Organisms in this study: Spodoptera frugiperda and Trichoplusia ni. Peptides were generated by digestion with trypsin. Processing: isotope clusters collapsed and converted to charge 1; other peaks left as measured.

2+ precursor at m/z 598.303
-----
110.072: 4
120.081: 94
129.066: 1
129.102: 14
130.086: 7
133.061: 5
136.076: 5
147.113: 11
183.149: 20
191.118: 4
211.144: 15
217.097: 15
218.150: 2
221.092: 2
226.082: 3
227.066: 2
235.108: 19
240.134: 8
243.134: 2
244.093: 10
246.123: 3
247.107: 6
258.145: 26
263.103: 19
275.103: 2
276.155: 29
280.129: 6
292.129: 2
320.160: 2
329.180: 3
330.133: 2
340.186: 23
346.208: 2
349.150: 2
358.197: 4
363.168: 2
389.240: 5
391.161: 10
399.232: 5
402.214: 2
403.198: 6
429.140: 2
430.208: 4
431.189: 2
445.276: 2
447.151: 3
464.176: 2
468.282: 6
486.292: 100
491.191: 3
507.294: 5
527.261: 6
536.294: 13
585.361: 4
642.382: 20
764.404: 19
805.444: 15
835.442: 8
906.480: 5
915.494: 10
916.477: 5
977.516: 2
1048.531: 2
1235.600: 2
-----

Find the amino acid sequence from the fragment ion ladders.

Charge 2+ and m/z 598.303 put the neutral mass of the precursor at 1194.591 Da.

y series from the C-terminal end, starting value H2O + H+ (19.018):
y1 147.113: +128.095 = K
y2 276.155: +129.042 = E
y3 389.240: +113.085 = L/I
y4 486.292: +97.052 = P
y5 585.361: +99.069 = V
y6 642.382: +57.021 = G
y7 805.444: +163.062 = Y
y9 1048.531: +243.087 = a gap that may be D + Q, or E + N, or G + W (this step gives no order)
From the last y ion to the intact peptide (MH+): 147.07 = F

b series | from N-terminus | start H+ (1.007):
b2 263.103: +262.096 = a gap that may be D + F, or M + M (this step gives no order)
b3 391.161: +128.058 = Q

The complement of y 1048.531 lies 115.03 from b 263.103: D

Peptide match FDQYGVPIEK; calc. mass 1194.592 Da. The masses do not tell L from I, so that choice is not read from the ladders.

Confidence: firm, 99%
Peak annotations:
y4	486.292
imm. F	120.081
y2	276.155
y2-H2O	258.145
internal-PIE	340.186
y6	642.382
internal-PI-CO	183.149
b2	263.103
a2	235.108
y7	805.444
internal-PI	211.144
y1-H2O	129.102
y1	147.113
b3	391.161
y8-H2O	915.494
internal-DQ	244.093
y1-NH3	130.086
y4-H2O	468.282
y8-NH3	916.477
y3	389.240
imm. Y	136.076
y5	585.361
internal-QYG	349.150
internal-DQYG	464.176
y9	1048.531
internal-YG	221.092
internal-QY	292.129
internal-YGV	320.160
a3	363.168
internal-IE	243.134